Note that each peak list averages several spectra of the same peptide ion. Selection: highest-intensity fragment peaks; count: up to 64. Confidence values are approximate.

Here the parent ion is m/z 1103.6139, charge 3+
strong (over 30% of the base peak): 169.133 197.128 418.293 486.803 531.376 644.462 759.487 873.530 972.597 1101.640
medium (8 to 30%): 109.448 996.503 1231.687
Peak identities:
  996.503 y6
  418.293 b1
  531.376 b2
  644.462 b3
  759.487 b4
  873.530 b5
  972.597 b6
  1101.640 b7
  169.133 internal PV-CO
  197.128 internal PV
Top candidate: (itraq8)-LLIDNVEELLPVVYTPTVGEAC(cam)QK(itraq8) (90%)
Modified residues: an iTRAQ 8-plex tag on the N-terminus, carbamidomethylation on C22 and an iTRAQ 8-plex tag on K24; Elemental formula: C135[13C]14H246N34[15N]2O45S; Calculated mass: 3307.8199 Da; Intensity explained: 87%; Residues whose order the peaks leave open: E8-V18, G19-K24

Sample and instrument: Sample origin: Arabidopsis thaliana. Fragmentation | HCD.